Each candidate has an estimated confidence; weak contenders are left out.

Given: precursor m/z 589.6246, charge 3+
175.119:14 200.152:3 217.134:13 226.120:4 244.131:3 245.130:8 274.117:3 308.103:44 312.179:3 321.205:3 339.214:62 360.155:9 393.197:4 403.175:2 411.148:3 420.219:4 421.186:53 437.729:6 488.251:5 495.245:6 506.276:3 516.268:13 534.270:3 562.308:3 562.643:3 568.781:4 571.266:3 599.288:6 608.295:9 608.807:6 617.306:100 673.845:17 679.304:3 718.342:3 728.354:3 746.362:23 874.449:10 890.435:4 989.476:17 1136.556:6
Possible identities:
1) RC(triox)ILPFDKETGFHR - 85%
Modified residues: trioxidation on C2; Mass error: -2.8 ppm; Share of listed intensity explained: 78%; Protein match: SRA stem-loop-interacting RNA-binding protein, mitochondrial (SLIRP, Q9GZT3); Location: 47-60; Residues whose order the peaks leave open: R1-C2, G11-F12
Matched peaks: y(1) (175.119), y(2) (312.179), y(4) (516.268), y(5) (617.306), y(6) (746.362), y(7) (874.449), y(7)^2 (437.729), y(8) (989.476), y(8)^2 (495.245), y(9) (1136.556), y(9)^2 (568.781), y(11)^2 (673.845), b(2) (308.103), b(3) (421.186), b(4) (534.270), b(12)^2 (728.354), y(10)-H2O^2 (608.295), b(3)-H2O (403.175), a(3) (393.197), a(4) (506.276), internal-PF-CO (217.134), internal-DK (244.131), internal-PF (245.130), internal-PFD (360.155), internal-PFDK (488.251), internal-PFDKET (718.342)

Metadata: The sample material stems from Homo sapiens. Peptides were generated by digestion with trypsin. The fragmentation method was HCD, and the measurements were made on Orbitrap Exploris 480.